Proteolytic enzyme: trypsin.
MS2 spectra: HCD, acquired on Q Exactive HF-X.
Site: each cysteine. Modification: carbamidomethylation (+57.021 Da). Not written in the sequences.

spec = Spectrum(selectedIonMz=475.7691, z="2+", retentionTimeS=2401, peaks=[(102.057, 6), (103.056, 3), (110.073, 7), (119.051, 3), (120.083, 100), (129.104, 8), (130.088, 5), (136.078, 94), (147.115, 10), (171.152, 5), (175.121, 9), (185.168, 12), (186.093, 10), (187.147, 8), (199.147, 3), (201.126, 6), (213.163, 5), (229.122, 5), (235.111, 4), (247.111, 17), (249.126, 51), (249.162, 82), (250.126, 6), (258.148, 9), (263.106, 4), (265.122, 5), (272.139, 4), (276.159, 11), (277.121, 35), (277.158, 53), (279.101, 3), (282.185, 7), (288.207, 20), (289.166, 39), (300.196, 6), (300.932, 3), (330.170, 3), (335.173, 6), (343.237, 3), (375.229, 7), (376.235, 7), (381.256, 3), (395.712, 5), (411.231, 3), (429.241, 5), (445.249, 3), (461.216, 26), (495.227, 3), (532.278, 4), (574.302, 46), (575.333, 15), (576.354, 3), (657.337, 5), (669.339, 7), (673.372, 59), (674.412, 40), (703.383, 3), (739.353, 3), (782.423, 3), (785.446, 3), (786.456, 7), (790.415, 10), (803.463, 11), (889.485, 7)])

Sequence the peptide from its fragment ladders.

Precursor record: m/z 475.7691 | charge 2+ | neutral mass 949.524 Da.

y fragments, read from the C-terminus, starting with one water and one proton (19.018):
y1 147.115: +128.097 = K
y2 276.159: +129.044 = E
y3 375.229: +99.070 = V
y ion 674.412: +299.183 = a gap that may be L/I + W (this step gives no order)
y ion 803.463: +129.051 = E
Step from the last y ion to MH+: 147.07 = F

Combined: FE[299.183]VEK. These steps give only the mass of each gap.

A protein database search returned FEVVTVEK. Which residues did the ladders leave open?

The gap of 299.183 is VVT, calculated 299.185.
Calculated mass 949.512 Da; observed 949.524 Da.

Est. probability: 0.95
Explained peaks: 147.115: y1+, 276.159: y2+, 375.229: y3+, 674.412: y6+, 803.463: y7+, 277.121: b2+, 129.104: y1-H2O+, 130.088: y1-NH3+, 258.148: y2-H2O+, 785.446: y7-H2O+, 249.126: a2+, 282.185: internal VVT-H2O, 300.196: internal VVT, 330.170: internal TVE, 429.241: internal EVVT, 102.057: immonium E, 120.083: immonium F
Looks chimeric with: YLVLGDNR (2+, m/z 475.26): 175.121: y1+, 277.158: b2+, 289.166: y2+, 461.216: y4+, 574.302: y5+, 673.372: y6+, 786.456: y7+